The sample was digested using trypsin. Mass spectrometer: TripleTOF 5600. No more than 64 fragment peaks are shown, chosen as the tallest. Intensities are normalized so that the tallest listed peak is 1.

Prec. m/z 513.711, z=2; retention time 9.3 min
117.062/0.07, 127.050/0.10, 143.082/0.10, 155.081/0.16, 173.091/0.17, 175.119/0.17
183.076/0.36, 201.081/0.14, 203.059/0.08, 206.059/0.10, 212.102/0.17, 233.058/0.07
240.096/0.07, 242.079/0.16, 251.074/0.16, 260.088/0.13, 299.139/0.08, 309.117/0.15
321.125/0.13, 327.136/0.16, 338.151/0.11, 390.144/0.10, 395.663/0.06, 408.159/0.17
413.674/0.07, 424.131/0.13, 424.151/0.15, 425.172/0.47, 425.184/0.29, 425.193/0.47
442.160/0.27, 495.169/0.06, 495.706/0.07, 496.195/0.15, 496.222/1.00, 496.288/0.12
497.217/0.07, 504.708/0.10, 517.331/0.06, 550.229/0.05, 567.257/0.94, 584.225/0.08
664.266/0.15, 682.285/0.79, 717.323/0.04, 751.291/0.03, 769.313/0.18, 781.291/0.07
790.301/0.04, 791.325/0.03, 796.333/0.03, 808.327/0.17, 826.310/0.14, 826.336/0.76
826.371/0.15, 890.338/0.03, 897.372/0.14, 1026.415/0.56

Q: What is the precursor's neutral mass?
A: With 1.00728 as the proton mass, (m/z − 1.00728) × 2 = 1025.407 Da.

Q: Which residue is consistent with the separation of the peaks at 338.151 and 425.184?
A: A gap of 87.033 fits serine (S), residue mass 87.032.

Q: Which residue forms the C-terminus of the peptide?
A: It is arginine (R).

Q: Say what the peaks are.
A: 175.12 = y1+ +R | 338.15 = y2+ +M[+31.9898] | 425.18 = y3+ +S | 496.22 = y4+ +A | 567.26 = y5+ +A | 682.29 = y6+ +D | 769.31 = y7+ +S | 826.34 = y8+ +G | 413.67 = y8++ | 897.37 = y9+ +A | 321.13 = y2-NH3+ | 408.16 = y3-NH3+ | 550.23 = y5-NH3+ | 664.27 = y6-H2O+ | 751.29 = y7-H2O+ | 808.33 = y8-H2O+ | 183.08 = b2-H2O+ | 240.10 = b3-H2O+ | 327.14 = b4-H2O+ | 442.16 = b5-H2O+ | 584.23 = b7-H2O+ | 173.09 = a2+ | 504.71 = precursor-H2O++ | 1026.42 = precursor+ | 143.08 = int AA | 233.06 = int SM[+31.9898]-H2O | 242.08 = int GSD-H2O | 251.07 = int SM[+31.9898] | 260.09 = int GSD | 497.22 = y4+ iso1

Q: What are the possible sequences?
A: EAGSDAASM[+31.9898]R
Match probability: 90%

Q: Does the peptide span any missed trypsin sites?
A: Missed sites: 0.

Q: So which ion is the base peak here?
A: Peak m/z 496.222 -> y4+: the last 4 residues (ASMR), charge 1+.

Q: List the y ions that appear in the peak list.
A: y1, y2, y3, y4, y5, y6, y7, y8 and y9.

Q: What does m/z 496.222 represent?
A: The annotation at m/z 496.222 is y4+, which stands for the last 4 residues (ASMR), charge 1+.